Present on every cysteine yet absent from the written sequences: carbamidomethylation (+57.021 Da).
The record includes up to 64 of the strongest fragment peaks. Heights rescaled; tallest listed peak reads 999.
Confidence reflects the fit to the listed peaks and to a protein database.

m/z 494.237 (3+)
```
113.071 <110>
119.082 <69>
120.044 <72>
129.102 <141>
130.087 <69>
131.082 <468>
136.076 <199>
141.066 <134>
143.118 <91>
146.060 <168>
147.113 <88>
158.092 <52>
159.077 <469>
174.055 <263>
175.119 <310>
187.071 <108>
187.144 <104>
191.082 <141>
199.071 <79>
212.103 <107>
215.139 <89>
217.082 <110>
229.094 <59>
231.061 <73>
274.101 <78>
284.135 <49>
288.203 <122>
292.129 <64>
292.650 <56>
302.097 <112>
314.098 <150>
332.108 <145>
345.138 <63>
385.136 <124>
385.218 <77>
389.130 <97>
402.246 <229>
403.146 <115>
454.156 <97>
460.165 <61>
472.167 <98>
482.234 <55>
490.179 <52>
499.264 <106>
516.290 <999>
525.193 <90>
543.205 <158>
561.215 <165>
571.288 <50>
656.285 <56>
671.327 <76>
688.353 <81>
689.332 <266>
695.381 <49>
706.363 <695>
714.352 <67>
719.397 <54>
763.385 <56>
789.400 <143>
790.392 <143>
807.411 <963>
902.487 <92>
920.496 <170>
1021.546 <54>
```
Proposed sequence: ASADDTLTW[+3.9949]NNLR (very likely)
PTMs: oxidation to kynurenine on W9
Theoretical neutral mass: 1479.6954 Da
Cleavages seen: 10 of 12
Measured neutral mass: 1479.689 Da
Stretches of unproven order: A1-S2, A3-D4
Fragment assignments: 175.119 y1, 288.203 y2, 402.246 y3, 516.290 y4, 706.363 y5, 807.411 y6, 920.496 y7, 1021.546 y8, 159.077 b2, 345.138 b4, 460.165 b5, 561.215 b6, 158.092 y1-NH3, 385.218 y3-NH3, 499.264 y4-NH3, 689.332 y5-NH3, 789.400 y6-H2O, 790.392 y6-NH3, 902.487 y7-H2O, 141.066 b2-H2O, 212.103 b3-H2O, 543.205 b6-H2O, 656.285 b7-H2O, 131.082 a2, 187.071 int(AD), 187.144 int(TL-CO), 199.071 int(DT-H2O), 215.139 int(TL), 217.082 int(DT), 229.094 int(NN), 231.061 int(DD), 292.129 int(TW[+3.9949]), 302.097 int(ADD), 314.098 int(DDT-H2O), 332.108 int(DDT), 389.130 int(SADD), 403.146 int(ADDT)

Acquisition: Sample organism: Ursus arctos arctos. Plasma proteomics of wild subadult Scandinavian brown bears sampled during hibernation (winter) and in the active state (summer). Paired winter and summer samples from the same bears allow identification of proteins linked to hibernation physiology. The sample: material: blood plasma (EDTA); extract: 50K MWCO filter permeate. The protein sample was treated with trypsin for digestion. Instrument: Q Exactive HF; fragmentation: HCD.